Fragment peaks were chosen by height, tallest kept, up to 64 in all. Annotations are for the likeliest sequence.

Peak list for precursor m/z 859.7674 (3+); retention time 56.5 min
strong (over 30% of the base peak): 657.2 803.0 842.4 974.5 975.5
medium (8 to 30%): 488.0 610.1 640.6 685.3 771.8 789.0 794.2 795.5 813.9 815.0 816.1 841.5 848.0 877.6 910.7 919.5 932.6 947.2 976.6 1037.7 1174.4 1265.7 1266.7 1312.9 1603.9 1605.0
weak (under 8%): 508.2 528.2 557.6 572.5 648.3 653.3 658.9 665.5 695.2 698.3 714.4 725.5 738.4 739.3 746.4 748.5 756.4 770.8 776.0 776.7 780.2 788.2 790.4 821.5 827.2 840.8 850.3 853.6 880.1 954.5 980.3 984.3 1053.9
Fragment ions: 665.5 (y5), 877.6 (y7 +PD), 974.5 (y8 +P), 488.0 (y8(2+)), 1312.9 (y11 +PQL), 657.2 (y11(2+)), 770.8 (y13(2+) +PM), 947.2 (y17(2+)), 572.5 (b6), 685.3 (b7 +L), 853.6 (b9 +PA), 1037.7 (b11 +PS), 1265.7 (b13 +PM), 1603.9 (b16 +PQL), 932.6 (b10-H2O), 842.4 (b17-H2O(2+) or b17-NH3(2+)), 975.5 (y8 iso1), 1266.7 (b13 iso1), 1605.0 (b16 iso1)
Putative peptide: KAGSVELPAPSPMPQLPPDTLEM[Oxidation]R (confidence 0.90)
Precursor mass error: -6.8 ppm; Explained intensity: 53%; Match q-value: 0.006; Protein: Ribonuclease P protein subunit p25-like protein (RPP25L, Q8N5L8); Protein positions: 6-29; Taxon: Homo sapiens; Precursor neutral mass: 2576.280 Da; Stretches of unproven order: K1-E6, P8-A9, P10-S11, P12-M13, P14-L16, P18-D19, T20-R24

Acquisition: Taxonomy: Homo sapiens. enzyme=trypsin. Fragmentation: CID; instrument: LTQ Orbitrap Velos. Expect fragment mass errors of up to 0.5 m/z.